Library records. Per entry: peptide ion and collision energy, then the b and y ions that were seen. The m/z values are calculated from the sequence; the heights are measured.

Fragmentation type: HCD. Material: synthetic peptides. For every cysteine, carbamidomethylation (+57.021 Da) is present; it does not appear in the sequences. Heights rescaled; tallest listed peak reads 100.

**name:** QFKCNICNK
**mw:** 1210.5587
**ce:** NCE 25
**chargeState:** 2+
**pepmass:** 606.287
mass/charge,norm. int.,label
147.113,78,y1+
261.156,46,y2+
276.134,32,b2+
421.186,55,y3+
468.723,69,y7++
648.313,34,y5+
808.344,100,y6+
936.439,65,y7+

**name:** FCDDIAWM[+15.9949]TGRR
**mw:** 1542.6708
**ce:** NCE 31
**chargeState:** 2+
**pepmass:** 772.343
mass/charge,norm. int.,label
175.119,47,y1+
308.106,27,b2+
388.242,5,y3+
411.706,4,y6++
423.133,10,b3+
447.224,11,y7++
489.289,8,y4+
503.766,100,y8++
538.160,38,b4+
561.280,61,y9++
618.793,9,y10++
636.325,5,y5+
651.244,12,b5+
698.808,8,y11++
722.281,16,b6+
822.404,4,y6+
893.441,5,y7+
908.361,4,b7+
1369.566,6,b11+
1396.610,4,y11+

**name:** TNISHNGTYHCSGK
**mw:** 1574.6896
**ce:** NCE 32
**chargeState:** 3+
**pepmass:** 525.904
mass/charge,norm. int.,label
147.113,8,y1+
204.134,9,y2+
216.098,93,b2+
226.102,2,y4++
291.166,19,y3+
294.632,14,y5++
329.182,6,b3+
376.163,5,y6++
416.214,1,b4+
426.687,2,y7++
451.197,40,y4+
455.198,4,y8++
512.219,10,y9++
580.749,60,y10++
588.256,35,y5+
624.265,100,y11++
643.273,3,b11++
667.316,1,b6+
680.807,51,y12++
686.789,1,b12++
715.299,2,b13++
737.828,22,y13++
751.319,17,y6+
825.385,4,b8+
852.367,7,y7+
909.388,27,y8+
1023.431,41,y9+
1160.490,3,y10+
1247.522,4,y11+

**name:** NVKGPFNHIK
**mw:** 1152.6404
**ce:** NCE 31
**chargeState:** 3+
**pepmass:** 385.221
mass/charge,norm. int.,label
147.113,75,y1+
199.132,13,y3++
214.119,15,b2+
256.153,6,y4++
260.197,39,y2+
378.214,44,y6++
397.256,38,y3+
399.235,26,b4+
406.724,35,y7++
470.772,100,y8++
511.299,64,y4+
520.306,12,y9++
643.356,2,b6+
658.367,43,y5+
755.420,31,y6+
757.399,4,b7+
812.441,84,y7+
940.536,3,y8+

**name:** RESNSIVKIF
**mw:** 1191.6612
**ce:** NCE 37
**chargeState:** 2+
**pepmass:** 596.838
mass/charge,norm. int.,label
166.086,16,y1+
279.170,12,y2+
286.151,2,b2+
287.633,3,b5++
373.183,1,b3+
407.265,9,y3+
487.226,7,b4+
514.298,25,b9++
574.258,58,b5+
687.342,84,b6+
786.410,100,b7+
914.505,52,b8+

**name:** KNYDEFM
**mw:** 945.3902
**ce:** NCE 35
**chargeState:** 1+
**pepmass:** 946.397
mass/charge,norm. int.,label
150.058,22,y1+
243.145,83,b2+
297.127,50,y2+
406.208,100,b3+
426.169,5,y3+
521.235,97,b4+
650.278,45,b5+
704.260,4,y5+
797.346,26,b6+
818.303,2,y6+

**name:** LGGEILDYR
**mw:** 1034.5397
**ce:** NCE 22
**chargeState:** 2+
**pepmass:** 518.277
mass/charge,norm. int.,label
171.113,40,b2+
175.119,7,y1+
228.134,13,b3+
338.182,58,y2+
340.192,2,y5++
357.177,58,b4+
433.224,7,y7++
453.209,41,y3+
470.261,36,b5+
566.293,100,y4+
583.345,14,b6+
679.377,70,y5+
698.372,23,b7+
808.420,12,y6+
861.435,2,b8+
865.441,59,y7+
922.463,93,y8+

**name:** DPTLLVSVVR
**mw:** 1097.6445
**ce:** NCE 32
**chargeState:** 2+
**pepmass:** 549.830
mass/charge,norm. int.,label
175.119,13,y1+
213.087,13,b2+
274.187,7,y2+
314.135,34,b3+
336.724,1,y6++
373.256,12,y3+
393.266,1,y7++
427.219,13,b4+
460.288,48,y4+
492.316,6,y9++
540.303,16,b5+
559.356,70,y5+
639.371,4,b6+
672.440,100,y6+
726.403,1,b7+
785.524,44,y7+
825.472,1,b8+
886.572,33,y8+

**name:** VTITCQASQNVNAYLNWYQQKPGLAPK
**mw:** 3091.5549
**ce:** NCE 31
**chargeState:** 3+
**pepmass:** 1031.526
mass/charge,norm. int.,label
147.113,9,y1+
201.123,27,b2+
244.166,55,y2+
314.207,7,b3+
315.203,24,y3+
415.255,15,b4+
582.361,100,y6+
658.362,7,y11++
703.344,7,b6+
710.456,32,y7+
715.383,10,y12++
771.925,5,y13++
774.381,6,b7+
838.515,17,y8+
853.457,10,y14++
888.975,5,y15++
945.997,24,y16++
966.573,27,y9+
995.531,17,y17++
1052.552,16,y18++
1103.515,4,b10+
1116.582,11,y19++
1129.636,52,y10+
1160.098,30,y20++
1195.616,34,y21++
1202.583,6,b11+
1259.646,12,y22++
1315.716,27,y11+
1339.661,9,y23++
1390.185,15,y24++
1429.759,41,y12+
1542.843,26,y13+
1705.906,22,y14+
1776.943,6,y15+
1890.986,13,y16+

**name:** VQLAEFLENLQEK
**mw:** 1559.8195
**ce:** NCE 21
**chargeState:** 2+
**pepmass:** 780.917
mass/charge,norm. int.,label
147.113,6,y1+
228.134,100,b2+
276.155,14,y2+
341.218,46,b3+
404.214,17,y3+
412.255,28,b4+
517.298,7,y4+
541.298,25,b5+
575.293,3,y9++
631.341,24,y5+
667.354,18,y11++
688.366,18,b6+
731.383,15,y12++
760.384,42,y6+
801.451,19,b7+
873.468,37,y7+
930.493,12,b8+
1020.536,59,y8+
1044.536,5,b9+
1149.579,56,y9+
1157.620,12,b10+
1220.616,65,y10+
1285.679,7,b11+
1333.700,96,y11+
1414.721,6,b12+

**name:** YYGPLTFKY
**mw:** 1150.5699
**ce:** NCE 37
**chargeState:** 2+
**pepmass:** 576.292
mass/charge,norm. int.,label
182.081,49,y1+
310.176,100,y2+
327.134,26,b2+
384.155,13,b3+
384.718,8,y6++
457.245,38,y3+
558.292,46,y4+
671.376,12,y5+
768.429,21,y6+
825.451,66,y7+
970.503,5,b8+
988.514,16,y8+

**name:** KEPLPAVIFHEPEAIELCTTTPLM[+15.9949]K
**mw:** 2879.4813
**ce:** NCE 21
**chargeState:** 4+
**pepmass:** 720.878
mass/charge,norm. int.,label
147.113,8,y1+
252.646,1,y4++
258.145,1,b2+
294.148,4,y2+
353.694,2,y6++
368.224,1,b7++
404.218,5,y7++
407.232,1,y3+
468.282,1,b4+
484.233,18,y8++
496.601,1,b13+++
504.285,46,y4+
520.280,5,b14+++
540.775,15,y9++
557.975,10,b15+++
566.829,1,b10++
600.989,18,b16+++
605.333,23,y5+
631.351,4,b11++
636.372,1,b6+
638.684,15,b17+++
661.838,1,y11++
692.027,3,b18+++
706.380,32,y6+
725.710,2,b19+++
735.440,1,b7+
744.398,8,b13++
772.725,3,y20+++
779.917,44,b14++
807.428,41,y7+
836.459,47,b15++
900.980,100,b16++
912.133,1,b24+++
918.136,1,y24+++
957.522,36,b17++
967.459,29,y8+
1037.537,8,b18++
1073.532,1,y18++
1080.543,8,y9+
1088.061,2,b19++
1158.584,1,y20++
1189.109,2,b21++
1209.585,2,y10+
1261.694,1,b11+